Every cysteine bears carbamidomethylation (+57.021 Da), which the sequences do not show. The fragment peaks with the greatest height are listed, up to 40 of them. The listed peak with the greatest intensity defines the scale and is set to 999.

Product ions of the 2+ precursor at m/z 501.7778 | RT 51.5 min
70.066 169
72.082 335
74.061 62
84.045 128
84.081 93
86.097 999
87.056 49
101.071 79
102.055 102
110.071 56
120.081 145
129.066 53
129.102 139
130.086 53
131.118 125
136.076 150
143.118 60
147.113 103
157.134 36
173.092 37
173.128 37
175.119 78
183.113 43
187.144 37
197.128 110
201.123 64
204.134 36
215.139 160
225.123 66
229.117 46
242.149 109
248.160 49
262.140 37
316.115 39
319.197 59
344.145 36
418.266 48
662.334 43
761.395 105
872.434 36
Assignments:
mz,ion
147.113,y1 +K
248.160,y2 +T
319.197,y3 +A
418.266,y4 +V
662.334,y6 +ED
761.395,y7 +V
242.149,b2 +IQ
129.102,y1-H2O
130.086,y1-NH3
201.123,y4-NH3++
872.434,y8-NH3
225.123,b2-NH3
173.092,internal AT
229.117,internal VE
344.145,internal VED
72.082,imm(V)
74.061,imm(T)
84.045,imm(E-H2O)
84.081,imm(K-NH3)
86.097,imm(L/I)
101.071,imm(Q)
102.055,imm(E)
Leading candidate: IQVEDVATK
Assignment confidence: secure, 99%
Elemental formula: C43H75N11O16
Calculated monoisotopic mass: 1001.5393 Da
Share of listed intensity explained: 66%
Bonds covered: 6 of 8
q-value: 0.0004
Taxon: Danio rerio
Precursor neutral mass: 1001.541 Da
Order not shown by the fragments: I1-Q2, E4-D5

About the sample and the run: Species: Danio rerio. The sample was digested using trypsin. The instrument in this experiment was Q Exactive.